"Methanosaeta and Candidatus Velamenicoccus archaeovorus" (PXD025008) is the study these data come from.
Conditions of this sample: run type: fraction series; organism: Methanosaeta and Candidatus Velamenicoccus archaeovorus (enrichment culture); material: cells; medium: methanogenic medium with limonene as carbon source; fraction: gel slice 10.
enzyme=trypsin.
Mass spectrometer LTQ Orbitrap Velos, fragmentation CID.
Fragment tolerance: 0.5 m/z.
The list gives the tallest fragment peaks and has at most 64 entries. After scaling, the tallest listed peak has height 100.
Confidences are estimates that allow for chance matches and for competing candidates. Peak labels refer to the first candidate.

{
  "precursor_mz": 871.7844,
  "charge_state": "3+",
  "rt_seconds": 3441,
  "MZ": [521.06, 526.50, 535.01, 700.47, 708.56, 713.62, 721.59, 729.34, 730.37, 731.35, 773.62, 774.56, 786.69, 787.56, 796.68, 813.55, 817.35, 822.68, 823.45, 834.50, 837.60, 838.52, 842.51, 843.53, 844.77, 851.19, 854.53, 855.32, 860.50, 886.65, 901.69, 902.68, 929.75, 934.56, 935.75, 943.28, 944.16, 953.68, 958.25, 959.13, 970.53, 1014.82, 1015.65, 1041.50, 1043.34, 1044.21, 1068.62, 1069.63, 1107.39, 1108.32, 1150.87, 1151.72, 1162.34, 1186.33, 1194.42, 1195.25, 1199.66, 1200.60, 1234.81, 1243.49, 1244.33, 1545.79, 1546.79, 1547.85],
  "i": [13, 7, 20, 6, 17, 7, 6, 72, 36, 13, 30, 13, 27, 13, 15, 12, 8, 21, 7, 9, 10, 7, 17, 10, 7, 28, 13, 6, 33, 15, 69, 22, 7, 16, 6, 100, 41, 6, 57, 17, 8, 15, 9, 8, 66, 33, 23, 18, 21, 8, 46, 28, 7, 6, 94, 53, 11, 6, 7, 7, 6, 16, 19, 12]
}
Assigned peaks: {"729.34": "y7", "842.51": "y8 +I", "970.53": "y9 +Q", "1041.50": "y10 +A", "1545.79": "y14", "773.62": "y14++", "700.47": "y19+++", "1243.49": "y23++", "535.01": "b10++", "721.59": "b13++ +PFE", "822.68": "b15++ +MA", "886.65": "b16++ +Q", "943.28": "b17++ +I", "813.55": "b15-H2O++", "1068.62": "b10 or b20++", "730.37": "y7 M+1", "843.53": "y8 M+1", "1546.79": "y14 M+1"}
Candidates, best first:
* KGIDTTKNPIPFEMAQIPGPEMAK (prob. 0.90)
PTMs: none; Formula: C116H189N29O35S2; Bonds covered: 8 of 23